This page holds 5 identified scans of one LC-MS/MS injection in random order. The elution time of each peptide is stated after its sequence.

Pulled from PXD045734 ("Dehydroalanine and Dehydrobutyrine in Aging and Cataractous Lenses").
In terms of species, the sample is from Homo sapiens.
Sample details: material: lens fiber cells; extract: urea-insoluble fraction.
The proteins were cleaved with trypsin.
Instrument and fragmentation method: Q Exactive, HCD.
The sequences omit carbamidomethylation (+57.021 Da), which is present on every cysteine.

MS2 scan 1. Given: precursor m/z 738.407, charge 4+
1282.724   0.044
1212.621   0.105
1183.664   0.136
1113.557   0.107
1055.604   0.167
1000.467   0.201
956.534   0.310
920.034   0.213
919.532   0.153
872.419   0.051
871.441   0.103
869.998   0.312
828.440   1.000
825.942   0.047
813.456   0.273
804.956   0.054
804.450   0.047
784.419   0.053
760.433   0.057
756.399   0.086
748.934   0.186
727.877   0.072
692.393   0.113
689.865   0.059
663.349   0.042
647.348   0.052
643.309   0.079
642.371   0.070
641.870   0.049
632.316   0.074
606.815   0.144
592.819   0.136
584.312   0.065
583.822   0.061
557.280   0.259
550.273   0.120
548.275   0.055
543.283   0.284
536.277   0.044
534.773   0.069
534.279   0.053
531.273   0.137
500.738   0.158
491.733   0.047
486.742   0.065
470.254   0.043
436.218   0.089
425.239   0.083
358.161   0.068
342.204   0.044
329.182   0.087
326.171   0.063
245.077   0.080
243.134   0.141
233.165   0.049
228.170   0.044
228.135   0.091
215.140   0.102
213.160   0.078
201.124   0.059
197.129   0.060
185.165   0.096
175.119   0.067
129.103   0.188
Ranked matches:
- NDRKEIDEIVIELTVQVKPVTPVCR	99%
Marked peaks:
175.12 → y1
185.17 → internal IV-CO
197.13 → internal PV
201.12 → internal TV
213.16 → internal IV
215.14 → internal LT
228.14 → internal VQ
228.17 → internal VK
243.13 → internal EI
245.08 → internal DE
329.18 → internal TVQ
342.20 → internal EIV
358.16 → internal EID
436.22 → b7^2+
470.25 → y8-NH3^2+
491.73 → b8-H2O^2+
500.74 → b8^2+
531.27 → y4
548.28 → b9-H2O^2+
557.28 → b9^2+
583.82 → y10-NH3^2+
606.82 → b10^2+
632.32 → y5
641.87 → y11^2+
642.37 → y11^2+ iso1
692.39 → y12^2+
727.88 → b12^2+
748.93 → y13^2+
756.40 → b6
784.42 → b13^2+
804.45 → y14-H2O^2+
804.96 → y14-H2O^2+ iso1
813.46 → y14^2+
825.94 → b14-H2O^2+
828.44 → y7
870.00 → y15^2+
919.53 → y16^2+
920.03 → y16^2+ iso1
956.53 → y8
1000.47 → b8
1055.60 → y9
1113.56 → b9
1183.66 → y10
1212.62 → b10
1282.72 → y11
tR = 44.2 min

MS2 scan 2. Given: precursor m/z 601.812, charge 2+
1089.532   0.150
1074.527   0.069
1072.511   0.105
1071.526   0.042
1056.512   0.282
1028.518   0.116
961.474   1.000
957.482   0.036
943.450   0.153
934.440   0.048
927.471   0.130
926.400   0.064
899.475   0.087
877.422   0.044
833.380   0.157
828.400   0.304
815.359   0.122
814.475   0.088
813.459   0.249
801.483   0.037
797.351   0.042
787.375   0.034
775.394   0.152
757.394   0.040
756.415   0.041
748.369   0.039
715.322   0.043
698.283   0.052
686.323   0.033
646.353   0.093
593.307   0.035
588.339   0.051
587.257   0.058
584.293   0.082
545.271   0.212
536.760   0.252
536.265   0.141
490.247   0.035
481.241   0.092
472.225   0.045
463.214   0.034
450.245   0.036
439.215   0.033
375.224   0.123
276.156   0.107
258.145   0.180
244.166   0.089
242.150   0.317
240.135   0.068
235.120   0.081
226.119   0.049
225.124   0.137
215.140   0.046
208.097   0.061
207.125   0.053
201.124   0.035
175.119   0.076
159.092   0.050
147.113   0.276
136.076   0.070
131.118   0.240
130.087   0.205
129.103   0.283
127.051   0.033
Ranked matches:
- IQWERDVEK	99%
Marked peaks:
129.10 → y1-H2O
130.09 → y1-NH3
147.11 → y1
159.09 → immonium W
225.12 → b2-NH3
242.15 → b2
258.15 → y2-H2O
276.16 → y2
375.22 → y3
481.24 → y7^2+
490.25 → y4
536.27 → y8-H2O^2+
536.76 → y8-NH3^2+
545.27 → y8^2+
587.26 → internal WERD
646.35 → y5
775.39 → y6
828.40 → b6
899.48 → a7
927.47 → b7
961.47 → y7
1028.52 → a8
1056.51 → b8
1071.53 → y8-H2O
1072.51 → y8-NH3
1089.53 → y8
tR = 25.3 min

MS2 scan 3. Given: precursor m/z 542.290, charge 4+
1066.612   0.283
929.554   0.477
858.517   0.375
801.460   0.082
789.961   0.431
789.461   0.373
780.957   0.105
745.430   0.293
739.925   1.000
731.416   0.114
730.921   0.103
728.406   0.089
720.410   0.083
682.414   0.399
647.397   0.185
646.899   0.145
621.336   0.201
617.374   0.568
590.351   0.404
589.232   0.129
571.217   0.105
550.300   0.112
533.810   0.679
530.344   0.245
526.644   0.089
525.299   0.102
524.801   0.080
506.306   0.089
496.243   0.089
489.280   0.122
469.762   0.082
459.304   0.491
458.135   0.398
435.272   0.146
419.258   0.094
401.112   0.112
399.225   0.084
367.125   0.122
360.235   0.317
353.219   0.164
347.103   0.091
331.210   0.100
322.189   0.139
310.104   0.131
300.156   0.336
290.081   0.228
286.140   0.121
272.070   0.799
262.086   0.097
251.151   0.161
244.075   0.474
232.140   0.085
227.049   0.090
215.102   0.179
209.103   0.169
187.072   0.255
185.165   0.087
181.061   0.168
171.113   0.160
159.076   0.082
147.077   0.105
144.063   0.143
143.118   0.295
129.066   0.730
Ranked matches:
- ECEGLVDALLHALQSAVGRK	99%
Marked peaks:
143.12 → internal GL-CO
159.08 → internal SA
171.11 → internal GL
187.07 → internal EG
209.10 → internal HA
215.10 → internal VD
251.15 → internal LH
262.09 → a2
272.07 → b2-H2O
286.14 → internal VDA
290.08 → b2
300.16 → internal EGL
322.19 → internal LHA
347.10 → internal CEG
360.24 → y3
399.23 → internal EGLV
401.11 → b3-H2O
435.27 → internal ALLH
458.14 → b4-H2O
459.30 → y4
524.80 → y10-H2O^2+
525.30 → y10-NH3^2+
526.64 → y15^3+
530.34 → y5
533.81 → y10^2+
571.22 → b5-H2O
589.23 → b5
590.35 → y11^2+
617.37 → y6
646.90 → y12^2+
647.40 → y12^2+ iso1
682.41 → y13^2+
728.41 → y7-NH3
730.92 → y14-H2O^2+
731.42 → y14-NH3^2+
739.93 → y14^2+
745.43 → y7
789.46 → y15^2+
789.96 → y15^2+ iso1
858.52 → y8
929.55 → y9
1066.61 → y10
tR = 56.1 min

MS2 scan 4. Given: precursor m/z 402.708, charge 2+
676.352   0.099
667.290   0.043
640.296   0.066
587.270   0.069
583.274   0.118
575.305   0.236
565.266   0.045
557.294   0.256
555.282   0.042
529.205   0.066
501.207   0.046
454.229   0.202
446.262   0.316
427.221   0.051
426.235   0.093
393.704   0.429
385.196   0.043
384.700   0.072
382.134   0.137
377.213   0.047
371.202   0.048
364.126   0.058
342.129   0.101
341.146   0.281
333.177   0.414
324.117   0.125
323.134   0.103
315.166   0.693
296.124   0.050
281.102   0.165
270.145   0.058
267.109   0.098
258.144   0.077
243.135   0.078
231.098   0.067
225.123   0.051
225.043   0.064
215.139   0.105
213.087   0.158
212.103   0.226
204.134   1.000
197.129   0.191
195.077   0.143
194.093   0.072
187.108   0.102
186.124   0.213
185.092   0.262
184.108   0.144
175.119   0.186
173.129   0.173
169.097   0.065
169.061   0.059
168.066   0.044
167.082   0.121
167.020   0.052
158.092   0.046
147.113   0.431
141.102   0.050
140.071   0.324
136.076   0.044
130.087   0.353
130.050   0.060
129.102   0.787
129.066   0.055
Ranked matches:
- QTEIEGK	99%
Marked peaks:
129.10 → y1-H2O
130.09 → y1-NH3
147.11 → y1
186.12 → y2-H2O
187.11 → y2-NH3
204.13 → y2
212.10 → b2-H2O
213.09 → b2-NH3
215.14 → internal EI-CO
225.12 → internal EI-H2O
231.10 → internal TE
243.14 → internal EI
315.17 → y3-H2O
333.18 → y3
341.15 → b3-H2O
342.13 → b3-NH3
393.70 → prec-H2O^2+
446.26 → y4
454.23 → b4-H2O
557.29 → y5-H2O
575.31 → y5
583.27 → b5-H2O
640.30 → b6-H2O
676.35 → y6
tR = 14.0 min

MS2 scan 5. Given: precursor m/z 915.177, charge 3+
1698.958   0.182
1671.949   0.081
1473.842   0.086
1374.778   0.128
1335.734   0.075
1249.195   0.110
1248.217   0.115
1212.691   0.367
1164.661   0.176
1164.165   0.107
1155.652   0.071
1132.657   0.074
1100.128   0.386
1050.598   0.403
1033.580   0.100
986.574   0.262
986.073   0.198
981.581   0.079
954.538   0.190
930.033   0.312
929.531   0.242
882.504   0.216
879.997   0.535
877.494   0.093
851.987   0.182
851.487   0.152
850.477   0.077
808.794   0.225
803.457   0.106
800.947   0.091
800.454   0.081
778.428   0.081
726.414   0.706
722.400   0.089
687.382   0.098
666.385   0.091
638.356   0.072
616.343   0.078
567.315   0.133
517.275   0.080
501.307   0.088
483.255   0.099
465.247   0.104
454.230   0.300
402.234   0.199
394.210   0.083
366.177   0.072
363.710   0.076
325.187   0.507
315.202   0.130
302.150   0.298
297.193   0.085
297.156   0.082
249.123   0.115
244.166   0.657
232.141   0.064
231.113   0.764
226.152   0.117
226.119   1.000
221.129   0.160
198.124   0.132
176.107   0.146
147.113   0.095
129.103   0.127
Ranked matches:
- FTAPQVELVGPRLPGAEVGVPQVSAPK	99%
Marked peaks:
129.10 → y1-H2O
147.11 → y1
198.12 → internal PQ-CO
221.13 → a2
226.12 → internal PQ
231.11 → b2-H2O
244.17 → y2
249.12 → b2
297.16 → internal APQ
297.19 → y3-H2O
302.15 → b3-H2O
315.20 → y3
325.19 → internal PQV
363.71 → y7^2+
402.23 → y4
454.23 → internal PQVE
483.26 → internal PQVSA
501.31 → y5
567.32 → internal PQVEL
666.39 → internal PQVELV
726.41 → y7
808.79 → y24^3+
851.49 → y17^2+
851.99 → y17^2+ iso1
880.00 → y18^2+
882.50 → y9
929.53 → y19^2+
930.03 → y19^2+ iso1
981.58 → y10
986.07 → y20^2+
986.57 → y20^2+ iso1
1050.60 → y21^2+
1100.13 → y22^2+
1155.65 → y23-NH3^2+
1164.17 → y23^2+
1164.66 → y23^2+ iso1
1212.69 → y24^2+
1335.73 → y14
tR = 40.3 min